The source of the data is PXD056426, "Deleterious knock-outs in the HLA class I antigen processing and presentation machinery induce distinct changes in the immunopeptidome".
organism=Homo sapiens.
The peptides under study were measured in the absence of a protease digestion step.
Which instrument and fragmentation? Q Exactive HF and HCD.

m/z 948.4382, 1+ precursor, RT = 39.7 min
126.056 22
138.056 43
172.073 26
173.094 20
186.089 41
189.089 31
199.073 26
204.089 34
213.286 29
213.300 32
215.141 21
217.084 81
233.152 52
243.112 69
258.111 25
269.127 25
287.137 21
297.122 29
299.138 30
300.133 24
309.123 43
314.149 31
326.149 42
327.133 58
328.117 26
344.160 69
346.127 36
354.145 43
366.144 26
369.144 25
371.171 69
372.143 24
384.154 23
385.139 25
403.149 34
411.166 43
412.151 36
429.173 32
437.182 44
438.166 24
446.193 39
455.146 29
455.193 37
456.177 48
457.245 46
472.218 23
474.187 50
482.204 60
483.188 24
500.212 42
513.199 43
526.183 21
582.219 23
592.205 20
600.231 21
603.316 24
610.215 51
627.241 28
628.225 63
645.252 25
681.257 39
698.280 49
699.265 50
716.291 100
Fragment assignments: 233.152 (y2), 603.316 (y7), 217.084 (b2), 346.127 (b3), 403.149 (b4), 474.187 (b5), 645.252 (b7), 716.291 (b8), 215.141 (y2-H2O), 457.245 (y5-H2O), 456.177 (b5-H2O), 513.199 (b6-H2O), 627.241 (b7-H2O), 628.225 (b7-NH3), 698.280 (b8-H2O), 699.265 (b8-NH3), 189.089 (a2), 446.193 (a5), 186.089 (GAG internal), 243.112 (AGN internal), 258.111 (EGA internal), 269.127 (NAT-H2O internal), 287.137 (NAT internal), 300.133 (GAGN internal), 314.149 (AGNA internal), 344.160 (GNAT internal)
Hits: {"SEEGAGNATL": "99%"}
Molecular formula: C37H61N11O18
Theoretical neutral mass: 947.4196 Da
Share of listed intensity explained: 47%
Cleavages seen: 6 of 9
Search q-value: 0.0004
Protein match: Insulin-like growth factor-binding protein 3 receptor (TMEM219, Q86XT9)
Protein positions: 161-170
Protein's organism: Homo sapiens